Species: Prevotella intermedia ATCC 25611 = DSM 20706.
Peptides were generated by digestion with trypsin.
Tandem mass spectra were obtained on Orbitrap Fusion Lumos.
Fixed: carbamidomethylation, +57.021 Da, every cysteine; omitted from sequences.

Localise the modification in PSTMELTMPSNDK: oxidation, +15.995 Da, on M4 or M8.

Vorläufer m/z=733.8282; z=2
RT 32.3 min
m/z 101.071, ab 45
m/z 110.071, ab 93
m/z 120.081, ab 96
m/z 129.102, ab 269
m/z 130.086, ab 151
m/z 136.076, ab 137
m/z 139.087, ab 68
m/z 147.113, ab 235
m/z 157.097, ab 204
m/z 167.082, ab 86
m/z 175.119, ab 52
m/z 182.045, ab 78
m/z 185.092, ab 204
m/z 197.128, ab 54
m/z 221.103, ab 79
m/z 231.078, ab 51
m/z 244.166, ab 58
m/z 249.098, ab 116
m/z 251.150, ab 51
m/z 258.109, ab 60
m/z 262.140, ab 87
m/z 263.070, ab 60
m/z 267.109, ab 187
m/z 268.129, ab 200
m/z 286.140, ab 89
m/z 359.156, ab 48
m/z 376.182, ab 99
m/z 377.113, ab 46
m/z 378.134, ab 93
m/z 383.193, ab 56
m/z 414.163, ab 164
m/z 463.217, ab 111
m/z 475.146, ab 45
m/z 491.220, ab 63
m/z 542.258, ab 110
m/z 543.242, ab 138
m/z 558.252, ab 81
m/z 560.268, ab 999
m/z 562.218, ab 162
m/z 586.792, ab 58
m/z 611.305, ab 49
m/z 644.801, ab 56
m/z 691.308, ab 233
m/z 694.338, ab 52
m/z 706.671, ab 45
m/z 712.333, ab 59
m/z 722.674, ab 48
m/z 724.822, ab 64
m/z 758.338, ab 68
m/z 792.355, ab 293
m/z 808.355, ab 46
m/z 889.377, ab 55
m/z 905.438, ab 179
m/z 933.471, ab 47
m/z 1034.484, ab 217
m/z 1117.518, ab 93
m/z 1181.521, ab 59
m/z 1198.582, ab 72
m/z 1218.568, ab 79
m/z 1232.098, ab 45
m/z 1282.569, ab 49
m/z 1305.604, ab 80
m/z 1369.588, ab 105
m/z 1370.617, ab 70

Evidence: y6 at 691.308, y7 at 792.355 and y9 at 1034.484. Fits M4. Does not fit M8. The modified residue is M4: PSTM(ox)ELTMPSNDK.

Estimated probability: 99%
Identified fragments: 129.102: y1-H2O, 130.086: y1-NH3, 147.113: y1, 157.097: a2, 167.082: b2-H2O, 185.092: b2, 262.140: y2, 268.129: b3-H2O, 286.140: b3, 359.156: y3-NH3, 376.182: y3, 378.134: int TM(ox)E, 414.163: int PSND, 463.217: y4, 491.220: int TM(ox)EL, 542.258: y5-H2O, 543.242: y5-NH3, 560.268: y5, 562.218: b5, 611.305: b6-CH4SO, 691.308: y6, 724.822: precursor-H2O++, 758.338: b7-H2O, 792.355: y7, 889.377: b8-H2O, 905.438: y8, 1034.484: y9, 1117.518: y10-CH4SO, 1181.521: y10, 1218.568: y11-CH4SO, 1282.569: y11, 1305.604: y12-CH4SO, 1369.588: y12